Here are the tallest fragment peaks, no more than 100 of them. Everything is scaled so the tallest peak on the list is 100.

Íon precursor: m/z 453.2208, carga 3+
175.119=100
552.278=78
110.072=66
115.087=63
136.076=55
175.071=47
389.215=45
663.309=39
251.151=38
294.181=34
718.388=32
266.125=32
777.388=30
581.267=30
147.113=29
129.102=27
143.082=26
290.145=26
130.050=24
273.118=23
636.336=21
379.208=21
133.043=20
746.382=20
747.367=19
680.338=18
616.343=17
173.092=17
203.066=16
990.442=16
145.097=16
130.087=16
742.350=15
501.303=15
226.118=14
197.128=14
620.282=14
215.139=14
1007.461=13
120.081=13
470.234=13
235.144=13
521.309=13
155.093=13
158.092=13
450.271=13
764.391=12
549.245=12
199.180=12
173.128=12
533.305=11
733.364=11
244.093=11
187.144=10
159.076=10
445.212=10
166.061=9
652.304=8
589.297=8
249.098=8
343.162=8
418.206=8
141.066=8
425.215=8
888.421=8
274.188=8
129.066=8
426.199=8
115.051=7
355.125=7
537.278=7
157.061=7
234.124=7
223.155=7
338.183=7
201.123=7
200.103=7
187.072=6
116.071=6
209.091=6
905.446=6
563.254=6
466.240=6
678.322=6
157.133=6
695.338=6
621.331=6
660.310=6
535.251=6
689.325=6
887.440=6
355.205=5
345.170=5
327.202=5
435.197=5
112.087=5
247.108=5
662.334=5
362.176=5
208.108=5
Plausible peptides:
1) DSLHQPQYVDR, 0.99
Mods: none; Formula: C58H88N18O20; Calculated monoisotopic mass: 1356.6422 Da; Intensity explained: 41%; Cleavages seen: 8 of 10; Residues whose order the peaks leave open: D1-S2, L3-H4
Assigned peaks: 175.12 y1, 552.28 y4, 110.07 imm H, 136.08 imm Y, 175.07 a2, 389.22 y3, 663.31 y5-NH3, 777.39 y6, 581.27 b5, 290.15 y2, 273.12 y2-NH3, 379.21 internal-LHQ, 680.34 y5, 203.07 b2, 158.09 y1-NH3, 888.42 y7-NH3, 338.18 internal-SLH, 905.45 y7, 563.25 b5-H2O, 466.24 internal-SLHQ, 678.32 b6, 660.31 b6-H2O, 535.25 y4-NH3, 887.44 y7-H2O, 435.20 b4-H2O, 112.09 imm R-NH3

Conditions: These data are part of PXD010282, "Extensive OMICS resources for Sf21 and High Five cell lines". The study covers Spodoptera frugiperda and Trichoplusia ni. Sample details: strain: Sf21; material: cells; extract: tryptic peptides, high pH reversed-phase prefractionated; method: MaxQuant Andromeda peak list, HCD FTMS. The peptides come from proteins digested with trypsin. Multiply charged fragments may be listed at their singly charged m/z, since the data were charge-deconvoluted.